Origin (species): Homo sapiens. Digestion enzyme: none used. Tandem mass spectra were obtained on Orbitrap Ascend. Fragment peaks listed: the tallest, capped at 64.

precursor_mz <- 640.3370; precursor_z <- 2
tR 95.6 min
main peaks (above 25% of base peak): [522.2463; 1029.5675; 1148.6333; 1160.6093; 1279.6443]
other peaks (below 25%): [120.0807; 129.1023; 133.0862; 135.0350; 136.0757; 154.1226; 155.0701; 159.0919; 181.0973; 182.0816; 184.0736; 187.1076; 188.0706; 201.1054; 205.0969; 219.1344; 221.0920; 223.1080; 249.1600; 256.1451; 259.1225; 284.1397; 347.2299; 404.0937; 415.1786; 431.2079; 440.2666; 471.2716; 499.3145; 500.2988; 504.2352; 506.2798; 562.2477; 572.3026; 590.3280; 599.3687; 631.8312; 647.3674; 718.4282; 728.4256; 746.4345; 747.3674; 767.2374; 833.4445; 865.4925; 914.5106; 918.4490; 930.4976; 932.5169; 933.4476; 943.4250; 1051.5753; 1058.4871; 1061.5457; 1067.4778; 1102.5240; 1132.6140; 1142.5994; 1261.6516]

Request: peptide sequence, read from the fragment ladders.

A neutral mass of 1278.659 Da follows from the precursor at m/z 640.3370 with charge 2+.

y-ion ladder, read starting at the C-terminus, from H2O plus a proton (19.018):
y2 219.1344: +200.1166 = a gap that fits L/I + S, or T + V (order open)
y3 347.2299: +128.0955 = K
y5 590.3280: +243.0981 = a gap that fits D + Q, or E + N, or G + W (order open)
y6 718.4282: +128.1002 = K
y7 865.4925: +147.0643 = F
y8 1051.5753: +186.0828 = W
y9 1148.6333: +97.0580 = P
Step from the last y ion to MH+: 131.03 = M

Stepping through the b ions from the N-terminus, beginning from a proton (1.007):
b? 415.1786: +414.1713 = unidentified residues
b? 562.2477: +147.0691 = F
b? 747.3674: +185.1197 = a gap that fits G + K (order open)
b? 933.4476: +186.0802 = W
b? 1061.5457: +128.0981 = K
b? 1160.6093: +99.0636 = V
Spacing between the final b ion and MH+ minus water: 101.05 = T

Between the cleavages of b 747.3674 and y 590.3280, by the precursor mass: 57.02 = G

The matching peptide is MPWFKGWKVT; 1278.658 Da is its calculated mass.

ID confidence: 99%
Peaks accounted for: y2 219.1344, y3 347.2299, y5 590.3280, y6 718.4282, y7 865.4925, y8 1051.5753, y9 1148.6333, b3 415.1786, b4 562.2477, b6 747.3674, b7 933.4476, b8 1061.5457, b9 1160.6093, b9-18 1142.5994, b9-17^2 572.3026, a2 201.1054, a9 1132.6140, precursor-17^2 631.8312, PWF internal 431.2079, GWKV internal 471.2716, KGWK internal 500.2988, immonium F 120.0807, immonium W 159.0919